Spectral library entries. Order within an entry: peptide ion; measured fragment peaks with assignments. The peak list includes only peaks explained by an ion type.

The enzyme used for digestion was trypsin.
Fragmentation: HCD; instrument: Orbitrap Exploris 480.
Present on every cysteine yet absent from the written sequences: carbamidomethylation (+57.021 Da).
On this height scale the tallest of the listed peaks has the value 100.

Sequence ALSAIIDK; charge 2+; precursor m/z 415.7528
129.1021: 11 <y1-H2O>
130.0863: 6 <y1-NH3>
131.0814: 3 <internal SA-CO>
141.0658: 1 <internal SA-H2O>
147.1126: 17 <y1>
157.1334: 100 <a2>
159.0762: 8 <internal SA>
173.1281: 3 <internal LS-CO>
183.1124: 1 <internal LS-H2O>
185.1285: 25 <b2>
199.1806: 3 <internal II-CO>
201.1234: 3 <internal LS>
227.1756: 1 <internal II>
244.1292: 3 <y2-H2O>
244.1657: 1 <a3>
244.6586: 1 <y4^2>
245.1134: 1 <y2-NH3>
254.1500: 5 <b3-H2O>
262.1401: 33 <y2>
272.1608: 36 <b3>
298.2122: 1 <internal AII>
325.1868: 3 <b4-H2O>
342.2031: 4 <internal IID>
357.2125: 2 <y3-H2O>
371.2299: 2 <y7-H2O^2>
375.2236: 27 <y3>
385.2452: 6 <internal LSAI>
488.3074: 14 <y4>
559.3442: 9 <y5>
646.3762: 58 <y6>
741.4525: 2 <y7-H2O>
759.4597: 2 <y7>
P(correct): 99%

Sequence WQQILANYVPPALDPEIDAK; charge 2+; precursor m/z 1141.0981
129.1022: 6 <y1-H2O>
130.0860: 2 <y1-NH3>
136.0756: 5 <immonium Y>
147.1127: 4 <y1>
159.0916: 11 <immonium W>
197.1285: 3 <internal VP>
214.1550: 3 <internal QI-CO>
215.1395: 2 <internal EI-CO>
218.1503: 3 <y2>
227.1027: 2 <internal PE>
242.1498: 4 <internal QI>
243.1341: 4 <internal EI>
257.1249: 4 <internal QQ>
298.1194: 6 <b2-NH3>
315.1457: 18 <b2>
333.1770: 5 <y3>
340.1866: 3 <internal PEI>
355.2343: 3 <internal QIL>
370.2086: 3 <internal QQI>
379.2339: 3 <internal PPAL>
426.1756: 3 <b3-NH3>
443.2041: 20 <b3>
446.2614: 3 <y4>
455.2144: 4 <internal LDPE>
494.2614: 25 <internal PPALD>
526.2524: 2 <internal PEIDA>
528.2964: 2 <a4>
539.2611: 3 <b4-NH3>
556.2872: 10 <b4>
669.3762: 3 <b5>
672.3560: 56 <y6>
740.4146: 3 <b6>
787.3823: 7 <y7>
837.4252: 5 <b7-NH3>
900.4703: 3 <y8>
971.5056: 4 <y9>
1000.4887: 4 <b8-NH3>
1017.5143: 5 <b8>
1068.5577: 8 <y10>
1099.5601: 3 <b9-NH3>
1116.5828: 3 <b9>
1147.5986: 8 <y11-H2O>
1165.6096: 100 <y11>
1264.6785: 10 <y12>
1427.7461: 3 <y13>
1541.7880: 4 <y14>
1612.8223: 3 <y15>
1613.8236: 3 <y15 isotope>
P(correct): 99%

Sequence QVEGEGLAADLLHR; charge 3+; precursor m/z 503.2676
110.0712: 56 <immonium H>
115.0865: 8 <internal AA-CO>
143.0814: 8 <internal AA>
143.1177: 16 <internal GL-CO>
157.1335: 36 <internal LA-CO>
159.0762: 10 <internal EG-CO>
169.0607: 6 <internal EG-H2O>
171.1129: 11 <internal GL>
175.1189: 44 <y1>
185.1285: 8 <internal LA>
187.0712: 35 <internal EG>
200.1392: 39 <a2>
201.1234: 10 <internal VE-CO>
210.1240: 8 <b2-H2O>
211.1078: 18 <b2-NH3>
228.1344: 8 <b2>
229.1183: 5 <internal VE>
242.1502: 8 <internal GLA>
244.0931: 17 <internal GEG>
251.1509: 6 <internal LH>
258.1089: 12 <internal AAD>
269.6769: 8 <y4^2>
295.1510: 9 <y2-NH3>
300.1560: 5 <internal EGL>
312.1776: 37 <y2>
327.1904: 7 <y5^2>
329.1819: 8 <a3>
339.1663: 6 <b3-H2O>
340.1503: 7 <b3-NH3>
357.1758: 5 <b3>
362.7086: 23 <y6^2>
371.1921: 5 <internal EGLA>
373.1346: 4 <internal EGEG>
398.2272: 31 <y7^2>
425.2621: 47 <y3>
454.7693: 6 <y8^2>
483.2796: 12 <y9^2>
525.2281: 6 <b5-H2O>
538.3457: 59 <y4>
576.3115: 10 <y11^2>
582.2511: 53 <b6-H2O>
600.2633: 10 <b6>
631.8279: 6 <y12-H2O^2>
636.3421: 6 <y5-NH3>
653.3723: 83 <y5>
667.3414: 8 <b13^2>
695.3355: 29 <b7-H2O>
713.3468: 6 <b7>
724.4089: 87 <y6>
766.3710: 13 <b8-H2O>
778.4242: 5 <y7-NH3>
795.4464: 100 <y7>
908.5272: 9 <y8>
952.4358: 9 <b10-H2O>
965.5520: 18 <y9>
P(correct): 99%

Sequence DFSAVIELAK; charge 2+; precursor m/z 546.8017
120.0807: 25 <immonium F>
129.1021: 5 <y1-H2O>
130.0861: 3 <y1-NH3>
131.0815: 3 <internal SA-CO>
143.1178: 2 <internal AV-CO>
147.1127: 7 <y1>
159.0762: 3 <internal SA>
171.1129: 1 <internal AV>
185.1649: 3 <internal VI-CO>
200.1393: 1 <y2-H2O>
201.1235: 2 <y2-NH3>
213.1600: 3 <internal VI>
215.1388: 1 <internal IE-CO>
218.1503: 8 <y2>
235.1079: 100 <a2>
240.1346: 2 <internal SAV-H2O>
243.1341: 7 <internal IE>
245.0923: 2 <b2-H2O>
258.1452: 8 <internal SAV>
263.1030: 17 <b2>
284.1976: 2 <internal AVI>
314.1720: 2 <internal ELA>
331.2341: 11 <y3>
332.1240: 13 <b3-H2O>
342.2020: 5 <internal VIE>
350.1349: 5 <b3>
356.2178: 3 <internal IEL>
371.2291: 4 <internal SAVI>
403.1614: 6 <b4-H2O>
413.2396: 5 <internal AVIE>
421.1717: 2 <b4>
427.2553: 2 <internal IELA>
442.2657: 4 <y4-H2O>
455.2868: 2 <internal VIEL>
460.2764: 12 <y4>
573.3603: 19 <y5>
672.4286: 16 <y6>
743.4655: 12 <y7>
812.4802: 1 <y8-H2O>
830.4977: 28 <y8>
P(correct): 99%

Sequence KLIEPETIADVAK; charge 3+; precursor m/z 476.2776
129.1022: 100 <y1-H2O>
130.0861: 29 <y1-NH3>
147.1127: 56 <y1>
169.1335: 8 <b3-H2O^2>
200.1395: 30 <y2-H2O>
201.1236: 17 <y2-NH3>
218.1503: 25 <y2>
286.1398: 15 <internal ADV>
317.2181: 18 <y3>
355.2706: 9 <b3>
357.1774: 10 <internal ADVA>
432.2453: 15 <y4>
466.3019: 11 <b4-H2O>
484.3123: 31 <b4>
503.2840: 54 <y5>
616.3694: 20 <y6>
710.4106: 15 <b6>
717.4130: 18 <y7>
793.4474: 14 <b7-H2O>
811.4555: 12 <b7>
P(correct): 99%

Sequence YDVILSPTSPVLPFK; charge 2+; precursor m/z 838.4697
120.0807: 86 <immonium F>
129.1022: 88 <y1-H2O>
130.0862: 16 <y1-NH3>
136.0757: 56 <immonium Y>
147.1127: 33 <y1>
251.1034: 11 <a2>
268.1299: 9 <internal SPT-H2O>
279.0981: 79 <b2>
286.1398: 14 <internal SPT>
294.1818: 10 <y2>
310.2130: 12 <internal PVL>
328.1870: 17 <internal DVI>
350.1719: 11 <a3>
373.1704: 8 <internal SPTS>
378.1662: 100 <b3>
391.2343: 66 <y3>
463.2565: 19 <a4>
482.2613: 12 <internal PTSPV>
491.2510: 24 <b4>
504.3195: 19 <y4>
595.3469: 20 <internal PTSPVL>
700.4399: 29 <y6>
787.4730: 9 <y7>
888.5192: 8 <y8>
985.5724: 80 <y9>
1072.6040: 84 <y10>
1185.6899: 47 <y11>
1298.7758: 12 <y12>
P(correct): 99%